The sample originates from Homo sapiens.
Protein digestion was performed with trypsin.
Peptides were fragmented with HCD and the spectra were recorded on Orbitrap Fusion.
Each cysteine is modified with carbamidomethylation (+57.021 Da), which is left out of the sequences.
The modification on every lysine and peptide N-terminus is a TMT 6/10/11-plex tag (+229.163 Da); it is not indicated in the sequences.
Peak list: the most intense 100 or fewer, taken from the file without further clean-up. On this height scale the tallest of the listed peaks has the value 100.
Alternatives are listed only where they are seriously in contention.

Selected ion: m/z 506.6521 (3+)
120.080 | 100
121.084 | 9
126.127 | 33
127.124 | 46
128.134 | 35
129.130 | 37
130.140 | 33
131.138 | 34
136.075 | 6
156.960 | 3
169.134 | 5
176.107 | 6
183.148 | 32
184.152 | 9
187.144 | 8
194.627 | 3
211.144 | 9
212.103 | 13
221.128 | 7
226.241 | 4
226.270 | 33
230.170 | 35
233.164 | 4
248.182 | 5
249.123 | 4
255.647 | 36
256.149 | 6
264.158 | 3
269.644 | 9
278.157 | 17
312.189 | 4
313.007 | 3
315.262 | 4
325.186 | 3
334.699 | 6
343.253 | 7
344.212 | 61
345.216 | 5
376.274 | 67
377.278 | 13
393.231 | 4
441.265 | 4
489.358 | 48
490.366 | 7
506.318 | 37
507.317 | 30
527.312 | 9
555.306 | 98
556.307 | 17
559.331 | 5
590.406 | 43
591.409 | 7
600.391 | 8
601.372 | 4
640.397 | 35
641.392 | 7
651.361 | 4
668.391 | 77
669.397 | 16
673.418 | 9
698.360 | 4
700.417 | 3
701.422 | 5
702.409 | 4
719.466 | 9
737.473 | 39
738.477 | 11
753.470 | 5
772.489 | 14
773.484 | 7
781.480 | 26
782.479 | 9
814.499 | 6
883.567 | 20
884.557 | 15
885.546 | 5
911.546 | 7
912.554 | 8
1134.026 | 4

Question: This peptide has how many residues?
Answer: The peptide is 9 residues long.

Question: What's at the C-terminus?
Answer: K (lysine).

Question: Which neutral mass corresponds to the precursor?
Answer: That works out to 1516.934 Da: (m/z − 1.00728) × 3.

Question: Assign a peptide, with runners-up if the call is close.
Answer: NPNLLFTLK (prob. 0.99)

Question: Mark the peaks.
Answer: immonium F (120.080) | b3 (555.306) | b4 (668.391) | y1 (376.274) | b1 (344.212) | y2 (489.358) | tag reporter (127.124) | y3 (590.406) | y4 (737.473) | tag reporter (129.130) | tag reporter (128.134) | intact tag (230.170) | a4 (640.397) | tag reporter (131.138) | tag reporter (130.140) | tag reporter (126.127) | b5 (781.480) | b3 iso1 (556.307) | b4 iso1 (669.397) | y1 iso1 (377.278) | int. PN (212.103) | y4 iso1 (738.477) | b5 iso1 (782.479) | y4-H2O (719.466) | a3 (527.312) | immonium F iso1 (121.084) | y3 iso1 (591.409) | y2 iso1 (490.366) | int. FT-CO (221.128) | b1 iso1 (345.216) | b2 (441.265) | int. FT (249.123) | b4-NH3 (651.361) | int. PNL (325.186)

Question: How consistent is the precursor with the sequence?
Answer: The theoretical value, m/z 506.6534, yields a relative error of -2.5 ppm.

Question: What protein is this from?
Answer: Ran-binding protein 9 (RANBP9, Q96S59), residues 437 to 445.

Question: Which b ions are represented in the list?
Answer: b1, b2, b3, b4 and b5.